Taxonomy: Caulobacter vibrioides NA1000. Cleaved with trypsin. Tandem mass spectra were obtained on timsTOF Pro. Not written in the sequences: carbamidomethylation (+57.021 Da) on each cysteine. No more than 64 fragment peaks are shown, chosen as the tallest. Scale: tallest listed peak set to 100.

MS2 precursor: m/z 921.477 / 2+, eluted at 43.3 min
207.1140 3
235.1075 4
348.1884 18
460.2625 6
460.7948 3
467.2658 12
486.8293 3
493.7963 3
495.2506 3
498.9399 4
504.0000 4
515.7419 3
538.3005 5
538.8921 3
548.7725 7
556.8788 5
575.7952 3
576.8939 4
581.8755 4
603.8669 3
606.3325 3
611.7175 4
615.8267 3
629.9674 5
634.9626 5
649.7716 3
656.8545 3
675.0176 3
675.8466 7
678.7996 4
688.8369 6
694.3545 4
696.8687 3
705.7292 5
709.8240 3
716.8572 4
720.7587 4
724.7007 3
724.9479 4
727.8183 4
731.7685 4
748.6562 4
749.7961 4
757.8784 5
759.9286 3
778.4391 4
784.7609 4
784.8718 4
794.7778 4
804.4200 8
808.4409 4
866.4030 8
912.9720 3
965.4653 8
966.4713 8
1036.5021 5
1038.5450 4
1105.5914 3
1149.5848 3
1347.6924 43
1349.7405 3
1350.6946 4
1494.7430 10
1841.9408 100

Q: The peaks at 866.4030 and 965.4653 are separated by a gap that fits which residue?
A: The separation is 99.0623, consistent with valine (V) at residue mass 99.0684.

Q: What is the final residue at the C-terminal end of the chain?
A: Arginine (R)

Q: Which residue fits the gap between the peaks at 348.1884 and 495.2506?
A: The spacing comes out at 147.0622. That corresponds to phenylalanine (F), residue mass 147.0684.

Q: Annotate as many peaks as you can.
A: 606.3325 [y5+] | 866.4030 [y7+] | 965.4653 [y8+] | 1036.5021 [y9+] | 1149.5848 [y10+] | 1347.6924 [y12+] | 1494.7430 [y13+] | 804.4200 [y14++] | 235.1075 [b2+] | 348.1884 [b3+] | 495.2506 [b4+] | 1105.5914 [b10+] | 207.1140 [a2+] | 467.2658 [a4+] | 912.9720 [precursor-NH3++] | 1841.9408 [precursor+] | 966.4713 [y8+ isotope]

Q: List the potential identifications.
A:
#1 YAIFPTLAVEMSDKTR	0.99

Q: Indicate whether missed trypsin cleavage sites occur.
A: 1 found, after K14.

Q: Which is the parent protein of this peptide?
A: Ferrichrome-iron receptor (CCNA_01856, A0A0H3C999), residues 262 to 277.

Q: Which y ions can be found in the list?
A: y5, y7, y8, y9, y10, y12, y13 and y14.